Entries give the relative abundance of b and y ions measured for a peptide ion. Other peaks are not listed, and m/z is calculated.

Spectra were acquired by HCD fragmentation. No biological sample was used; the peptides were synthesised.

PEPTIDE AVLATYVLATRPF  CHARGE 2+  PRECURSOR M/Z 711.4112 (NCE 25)
171.113: 290 = b2
263.139: 1000 = y2
284.197: 460 = b3
355.234: 250 = b4
419.240: 250 = y3
456.282: 170 = b5
520.288: 370 = y4
534.298: 20 = y9²⁺
580.345: 20 = b11²⁺
591.325: 600 = y5
619.345: 170 = b6
626.358: 10 = y11²⁺
704.409: 670 = y6
718.413: 170 = b7
803.477: 540 = y7
831.497: 80 = b8
902.535: 50 = b9
966.541: 400 = y8
1003.582: 20 = b10
1067.588: 420 = y9
1138.625: 240 = y10
1159.683: 580 = b11
1251.710: 100 = y11

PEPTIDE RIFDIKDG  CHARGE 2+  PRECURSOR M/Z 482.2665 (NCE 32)
191.066: 60 = y2
270.192: 20 = b2
319.161: 90 = y3
417.261: 20 = b3
432.245: 50 = y4
444.751: 190 = b7²⁺
532.288: 1000 = b4
645.372: 320 = b5
773.467: 90 = b6

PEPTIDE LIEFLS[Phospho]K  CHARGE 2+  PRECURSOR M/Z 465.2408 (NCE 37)
147.113: 1000 = y1
227.175: 850 = b2
314.111: 200 = y2
816.390: 110 = y6

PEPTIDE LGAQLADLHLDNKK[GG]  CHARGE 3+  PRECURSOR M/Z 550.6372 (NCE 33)
171.113: 640 = b2
242.150: 210 = b3
370.208: 220 = b4
389.251: 130 = y2
434.735: 280 = y6²⁺
483.293: 40 = b5
491.277: 370 = y7²⁺
503.294: 230 = y3
548.791: 220 = y8²⁺
584.309: 700 = y9²⁺
618.321: 400 = y4
640.852: 1000 = y10²⁺
669.357: 90 = b7
704.881: 230 = y11²⁺
731.405: 550 = y5
740.399: 380 = y12²⁺
768.910: 960 = y13²⁺
868.464: 530 = y6
919.500: 50 = b9
981.548: 180 = y7
1096.575: 290 = y8
1167.612: 400 = y9
1280.696: 190 = y10

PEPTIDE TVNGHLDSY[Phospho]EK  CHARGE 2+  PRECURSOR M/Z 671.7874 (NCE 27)
147.113: 100 = y1
201.123: 200 = b2
276.155: 40 = y2
315.166: 70 = b3
372.188: 30 = b4
486.197: 140 = y7²⁺
509.247: 130 = b5
514.708: 100 = y8²⁺
519.185: 30 = y3
571.729: 1000 = y9²⁺
598.735: 10 = b10²⁺
606.217: 210 = y4
621.264: 130 = y10²⁺
622.331: 350 = b6
721.244: 250 = y5
737.358: 130 = b7
824.390: 30 = b8
834.328: 280 = y6
971.387: 150 = y7
1028.408: 210 = y8
1067.419: 40 = b9
1142.451: 350 = y9
1196.462: 110 = b10

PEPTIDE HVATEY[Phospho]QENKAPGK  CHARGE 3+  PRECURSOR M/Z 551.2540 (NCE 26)
147.113: 90 = y1
204.134: 20 = y2
237.135: 420 = b2
301.187: 530 = y3
307.685: 40 = y6²⁺
308.172: 30 = b3
372.224: 120 = y4
391.149: 20 = b6²⁺
409.219: 20 = b4
500.319: 30 = y5
538.262: 110 = b5
557.750: 30 = y9²⁺
614.362: 90 = y6
640.769: 70 = b10²⁺
672.795: 110 = y11²⁺
676.288: 330 = b11²⁺
708.314: 1000 = y12²⁺
743.405: 90 = y7
753.325: 100 = b13²⁺
757.848: 280 = y13²⁺
781.292: 80 = b6
909.350: 40 = b7
1038.393: 110 = b8
1152.436: 40 = b9

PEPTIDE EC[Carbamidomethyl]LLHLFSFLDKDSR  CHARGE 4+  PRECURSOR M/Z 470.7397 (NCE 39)
175.119: 90 = y1
253.140: 40 = y4²⁺
262.151: 1000 = y2
290.081: 30 = b2
310.654: 50 = y5²⁺
367.196: 60 = y6²⁺
377.178: 240 = y3
403.165: 20 = b3
440.730: 50 = y7²⁺
455.570: 110 = y11³⁺
484.246: 90 = y8²⁺
493.265: 20 = y12³⁺
505.273: 310 = y4
557.780: 100 = y9²⁺
614.322: 100 = y10²⁺
620.300: 490 = y5
653.308: 10 = b5
682.852: 30 = y11²⁺
733.384: 210 = y6
853.416: 40 = b14²⁺
880.452: 90 = y7
967.484: 170 = y8
1114.553: 110 = y9
1227.637: 40 = y10

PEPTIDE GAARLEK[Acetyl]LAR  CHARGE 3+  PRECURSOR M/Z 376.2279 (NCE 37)
129.066: 230 = b2
175.119: 640 = y1
178.606: 10 = b4²⁺
246.156: 440 = y2
356.204: 180 = b4
359.240: 520 = y3
464.290: 150 = y7²⁺
469.288: 60 = b5
499.809: 1000 = y8²⁺
529.346: 290 = y4
535.327: 50 = y9²⁺
598.331: 110 = b6
658.388: 220 = y5
768.436: 10 = b7
771.472: 330 = y6

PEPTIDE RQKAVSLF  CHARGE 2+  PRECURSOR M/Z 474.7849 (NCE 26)
166.086: 250 = y1
279.170: 250 = y2
285.167: 40 = b2
292.187: 90 = b5²⁺
335.703: 70 = b6²⁺
366.202: 70 = y3
392.245: 1000 = b7²⁺
413.262: 60 = b3
465.271: 20 = y4
484.299: 130 = b4
583.367: 520 = b5
664.403: 10 = y6
670.399: 310 = b6
783.484: 240 = b7

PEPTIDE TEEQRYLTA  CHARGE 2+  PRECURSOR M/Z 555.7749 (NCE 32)
191.103: 533 = y2
231.098: 467 = b2
312.179: 200 = y5²⁺
322.654: 133 = b5²⁺
623.351: 133 = y5
644.300: 267 = b5
751.410: 467 = y6
807.363: 333 = b6
880.452: 1000 = y7
920.447: 467 = b7
1009.495: 133 = y8

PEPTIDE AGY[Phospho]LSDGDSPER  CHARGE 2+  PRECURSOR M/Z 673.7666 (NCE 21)
175.119: 90 = y1
372.096: 500 = b3
401.214: 350 = y3
485.180: 490 = b4
488.246: 350 = y4
572.212: 250 = b5
609.737: 210 = y10²⁺
638.248: 100 = y11²⁺
660.295: 440 = y6
687.239: 300 = b6
775.322: 470 = y7
859.287: 240 = b8
862.354: 1000 = y8
946.319: 100 = b9
975.438: 370 = y9
1172.414: 90 = b11